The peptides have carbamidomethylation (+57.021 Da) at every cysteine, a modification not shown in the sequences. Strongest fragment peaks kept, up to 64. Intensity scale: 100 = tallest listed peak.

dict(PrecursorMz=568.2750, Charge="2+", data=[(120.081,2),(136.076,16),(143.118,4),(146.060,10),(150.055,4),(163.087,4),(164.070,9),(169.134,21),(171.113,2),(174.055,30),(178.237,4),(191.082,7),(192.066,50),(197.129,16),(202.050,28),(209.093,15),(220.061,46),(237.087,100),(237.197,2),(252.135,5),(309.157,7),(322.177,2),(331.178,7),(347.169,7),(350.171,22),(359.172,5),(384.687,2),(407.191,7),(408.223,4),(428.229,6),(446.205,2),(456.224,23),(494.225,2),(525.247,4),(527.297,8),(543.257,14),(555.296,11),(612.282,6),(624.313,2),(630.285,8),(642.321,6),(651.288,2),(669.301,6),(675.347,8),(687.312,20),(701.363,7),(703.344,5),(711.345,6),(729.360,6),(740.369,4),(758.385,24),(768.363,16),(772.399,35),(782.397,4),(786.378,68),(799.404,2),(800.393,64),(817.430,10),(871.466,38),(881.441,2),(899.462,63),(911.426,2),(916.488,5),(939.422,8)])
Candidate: VPPGGFSSGLW[+31.9898]
Confidence in the match: 90%
Chemical formula: C53H74N12O16
Precursor mass error: +0.8 ppm
Matched intensity: 53%
Matched peaks:
ion	m/z
immonium F	120.08
a2	169.13
b2	197.13
y1	237.09
internal-PPG	252.14
internal-PPGG	309.16
y2	350.17
internal-PGGF	359.17
y3	407.19
b5	408.22
internal-PGGFS	446.21
internal-PPGGF	456.22
y4	494.23
a6	527.30
internal-PPGGFS	543.26
b6	555.30
b7-H2O	624.31
b7	642.32
a8	701.36
b8-H2O	711.35
b8	729.36
a9	758.39
b9-H2O	768.36
b9	786.38
a10	871.47
b10	899.46
y9	939.42

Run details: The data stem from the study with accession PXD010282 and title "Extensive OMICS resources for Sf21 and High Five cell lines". The study's record names Spodoptera frugiperda and Trichoplusia ni. Recorded for this sample: strain: High Five; material: cells; extract: tryptic peptides, high pH reversed-phase prefractionated; method: MaxQuant Andromeda peak list, HCD FTMS. The protease here was trypsin. The peak lists were processed by MaxQuant, which moves fragments of known charge to their 1+ m/z.